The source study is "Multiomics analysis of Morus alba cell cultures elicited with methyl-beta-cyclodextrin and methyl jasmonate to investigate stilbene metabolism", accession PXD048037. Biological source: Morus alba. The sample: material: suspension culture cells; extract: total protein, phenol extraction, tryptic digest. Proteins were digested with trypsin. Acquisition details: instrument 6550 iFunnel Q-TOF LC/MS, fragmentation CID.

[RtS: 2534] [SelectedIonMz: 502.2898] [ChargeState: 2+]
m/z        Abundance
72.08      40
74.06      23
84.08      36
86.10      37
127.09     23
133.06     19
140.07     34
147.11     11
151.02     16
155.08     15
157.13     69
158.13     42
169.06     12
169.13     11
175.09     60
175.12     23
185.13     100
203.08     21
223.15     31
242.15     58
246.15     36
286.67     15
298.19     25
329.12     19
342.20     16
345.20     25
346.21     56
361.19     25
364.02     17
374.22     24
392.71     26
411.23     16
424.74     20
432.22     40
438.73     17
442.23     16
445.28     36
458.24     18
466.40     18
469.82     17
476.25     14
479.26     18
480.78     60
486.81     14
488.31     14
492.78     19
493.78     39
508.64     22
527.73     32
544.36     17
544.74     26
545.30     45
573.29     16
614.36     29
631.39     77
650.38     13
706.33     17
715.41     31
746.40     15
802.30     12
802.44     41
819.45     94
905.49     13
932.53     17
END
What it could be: {"ALGMSVVK(+43.01)R": "good, 90%"}
Error: +0.6 ppm
Matched intensity: 32%
Backbone bonds with an ion: 6 of 8
Source protein: Lactoylglutathione lyase (L484_018049, W9R364)
Location: 177-185
Neutral mass: 1002.565 Da
Residues the ladder does not order: V6-K8
Identified fragments:
m/z 175.12: y(1)
m/z 544.36: y(4)
m/z 631.39: y(5)
m/z 819.45: y(7)
m/z 932.53: y(8)
m/z 185.13: b(2)
m/z 242.15: b(3)
m/z 614.36: y(5)-NH3
m/z 157.13: a(2)
m/z 493.78: precursor-NH3²⁺
m/z 72.08: immonium V
m/z 86.10: immonium L/I